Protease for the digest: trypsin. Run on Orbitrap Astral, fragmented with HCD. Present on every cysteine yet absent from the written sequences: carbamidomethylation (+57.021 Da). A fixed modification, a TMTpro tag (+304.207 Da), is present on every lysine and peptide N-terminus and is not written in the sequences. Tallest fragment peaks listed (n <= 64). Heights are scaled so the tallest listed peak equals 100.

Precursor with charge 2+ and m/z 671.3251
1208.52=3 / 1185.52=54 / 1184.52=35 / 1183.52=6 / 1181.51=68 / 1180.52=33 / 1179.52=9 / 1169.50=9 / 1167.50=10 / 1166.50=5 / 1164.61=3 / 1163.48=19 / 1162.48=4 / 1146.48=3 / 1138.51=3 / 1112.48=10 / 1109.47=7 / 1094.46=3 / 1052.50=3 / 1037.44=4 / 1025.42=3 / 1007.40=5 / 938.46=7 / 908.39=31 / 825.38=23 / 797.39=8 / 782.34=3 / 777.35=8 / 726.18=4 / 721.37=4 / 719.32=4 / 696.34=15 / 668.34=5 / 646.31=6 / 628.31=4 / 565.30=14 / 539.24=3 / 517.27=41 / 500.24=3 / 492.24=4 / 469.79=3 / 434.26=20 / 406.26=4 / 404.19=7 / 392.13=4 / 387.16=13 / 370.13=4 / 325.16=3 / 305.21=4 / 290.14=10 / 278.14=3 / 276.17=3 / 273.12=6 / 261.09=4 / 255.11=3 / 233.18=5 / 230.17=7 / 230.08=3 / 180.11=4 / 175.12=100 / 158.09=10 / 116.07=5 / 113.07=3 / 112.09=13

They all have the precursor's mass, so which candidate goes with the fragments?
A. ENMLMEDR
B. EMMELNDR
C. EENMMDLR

B, i.e. EMMELNDR.

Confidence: 0.99
Ion assignments: y1 = 175.12 | y4 = 517.27 | y7 = 908.39 | b4 = 825.38 | b1 = 434.26 | b3 = 696.34 | b2 = 565.30 | y3-NH3 = 387.16 | imm. R-NH3 = 112.09 | y2 = 290.14 | y1-NH3 = 158.09 | y6 = 777.35 | y3 = 404.19 | b5 = 938.46 | y2-NH3 = 273.12 | y5 = 646.31 | a3 = 668.34 | int. ME = 261.09 | a1 = 406.26 | int. MME = 392.13 | y5-H2O = 628.31 | tag ion = 305.21 | int. ND = 230.08 | y4-NH3 = 500.24 | b6 = 1052.50